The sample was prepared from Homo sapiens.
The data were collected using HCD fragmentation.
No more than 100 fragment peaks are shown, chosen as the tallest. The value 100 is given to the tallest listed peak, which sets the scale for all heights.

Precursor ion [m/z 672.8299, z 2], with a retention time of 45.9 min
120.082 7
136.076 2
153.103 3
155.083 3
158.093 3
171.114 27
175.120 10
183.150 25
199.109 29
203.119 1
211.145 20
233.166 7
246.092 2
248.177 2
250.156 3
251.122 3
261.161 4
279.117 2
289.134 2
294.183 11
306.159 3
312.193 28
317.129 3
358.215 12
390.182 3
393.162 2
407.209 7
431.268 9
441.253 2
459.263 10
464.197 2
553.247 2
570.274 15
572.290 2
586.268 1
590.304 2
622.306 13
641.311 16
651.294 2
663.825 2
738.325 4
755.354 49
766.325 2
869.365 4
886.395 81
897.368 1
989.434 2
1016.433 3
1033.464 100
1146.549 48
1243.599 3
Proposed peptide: TPLFMNAYTMR
P(correct): 99%
Molecular formula: C60H93N15O16S2 | Share of listed intensity explained: 97% | Source protein: Methylthioribulose-1-phosphate dehydratase (APIP, Q96GX9) | Residues: 98-108
Labelled peaks: {"120.082": "Imm-F", "136.076": "Imm-Y", "158.093": "y(1)-NH3", "171.114": "a(2)", "175.120": "y(1)", "183.150": "internal PL-CO", "199.109": "b(2)", "211.145": "internal PL", "233.166": "internal LF-CO", "246.092": "internal MN", "251.122": "internal FM-CO", "261.161": "internal LF", "279.117": "internal FM", "289.134": "y(2)-NH3", "294.183": "b(3)-H2O", "306.159": "y(2)", "312.193": "b(3)", "317.129": "internal MNA", "358.215": "internal PLF", "390.182": "y(3)-NH3", "393.162": "internal FMN", "407.209": "y(3)", "431.268": "a(4)", "441.253": "b(4)-H2O", "459.263": "b(4)", "464.197": "internal FMNA", "553.247": "y(4)-NH3", "570.274": "y(4)", "572.290": "b(5)-H2O", "590.304": "b(5)", "622.306": "y(10)²⁺", "641.311": "y(5)", "663.825": "prec-H2O²⁺", "738.325": "y(6)-NH3", "755.354": "y(6)", "869.365": "y(7)-NH3", "886.395": "y(7)", "1016.433": "y(8)-NH3", "1033.464": "y(8)", "1146.549": "y(9)", "1243.599": "y(10)"}